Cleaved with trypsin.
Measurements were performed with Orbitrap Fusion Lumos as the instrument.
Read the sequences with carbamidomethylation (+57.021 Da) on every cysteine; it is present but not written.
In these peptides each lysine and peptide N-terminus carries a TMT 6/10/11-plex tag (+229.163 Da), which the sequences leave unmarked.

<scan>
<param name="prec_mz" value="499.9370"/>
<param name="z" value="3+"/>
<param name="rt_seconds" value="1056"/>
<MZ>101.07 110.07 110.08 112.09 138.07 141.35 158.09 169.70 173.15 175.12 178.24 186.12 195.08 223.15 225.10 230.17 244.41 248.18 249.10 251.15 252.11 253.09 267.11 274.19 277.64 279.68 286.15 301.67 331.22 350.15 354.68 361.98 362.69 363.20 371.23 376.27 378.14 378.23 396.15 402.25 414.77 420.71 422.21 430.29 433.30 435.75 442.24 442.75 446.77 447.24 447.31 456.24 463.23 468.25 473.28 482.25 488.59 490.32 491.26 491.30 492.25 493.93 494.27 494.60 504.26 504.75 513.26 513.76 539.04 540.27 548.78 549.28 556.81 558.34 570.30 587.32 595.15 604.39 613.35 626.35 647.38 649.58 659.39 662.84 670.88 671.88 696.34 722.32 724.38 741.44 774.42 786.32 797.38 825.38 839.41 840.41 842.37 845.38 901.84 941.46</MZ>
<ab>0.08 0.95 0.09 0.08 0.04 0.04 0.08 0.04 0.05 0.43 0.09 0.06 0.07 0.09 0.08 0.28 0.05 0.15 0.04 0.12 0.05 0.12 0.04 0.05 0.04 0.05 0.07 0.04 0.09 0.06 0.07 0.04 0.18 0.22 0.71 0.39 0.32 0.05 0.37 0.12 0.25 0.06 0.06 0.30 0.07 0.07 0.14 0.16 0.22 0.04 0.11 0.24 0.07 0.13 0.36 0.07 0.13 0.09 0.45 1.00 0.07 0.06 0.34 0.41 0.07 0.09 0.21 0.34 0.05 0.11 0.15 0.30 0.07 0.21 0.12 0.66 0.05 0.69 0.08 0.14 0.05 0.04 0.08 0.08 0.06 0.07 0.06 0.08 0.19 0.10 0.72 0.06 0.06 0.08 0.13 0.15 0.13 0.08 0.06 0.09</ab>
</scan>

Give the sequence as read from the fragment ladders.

The 3+ precursor ion, m/z 499.9370, has neutral mass 1496.789 Da.

y-ion series, C-terminus onward, starting at 19.018 (water plus a proton):
y1 175.12: +156.10 = R
y3 402.25: +227.13 = tentatively A + R, or L/I + N, or Q + V, order unknown
y4 473.28: +71.03 = A
y5 587.32: +114.04 = N
y6 724.38: +137.06 = H
y7 839.41: +115.03 = D
Step from the last y ion to MH+: 658.39 = an unread stretch

The b series goes from the N-terminus, and its starting value is a proton (1.007):
b1 331.22: +330.21 = T with the terminal +229.16
b2 430.29: +99.07 = V
b3 558.34: +128.05 = Q
b4 659.39: +101.05 = T
b5 774.42: +115.03 = D

The steps fix TVQTDHNA<gap 227.13>R, where a mass stands for residues that they leave open.

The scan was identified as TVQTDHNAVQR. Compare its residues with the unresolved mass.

Gap 227.13 -> VQ (227.127)
Whole peptide: calculated 1496.790 Da, measured 1496.789.

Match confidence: confident, 99%
Ion assignments: 101.07 is Imm-Q; 110.07 is Imm-H; 112.09 is Imm-R-NH3; 158.09 is y1-NH3; 175.12 is y1; 230.17 is cleaved tag; 286.15 is y2-NH3; 331.22 is b1; 362.69 is y6^2+; 402.25 is y3; 430.29 is b2; 447.24 is b6-H2O^2+; 456.24 is b6^2+; 473.28 is y4; 493.93 is p-H2O^3+; 504.26 is b7-H2O^2+; 504.75 is b7-NH3^2+; 513.26 is b7^2+; 548.78 is b8^2+; 558.34 is b3; 570.30 is y5-NH3; 587.32 is y5; 659.39 is b4; 724.38 is y6; 774.42 is b5; 839.41 is y7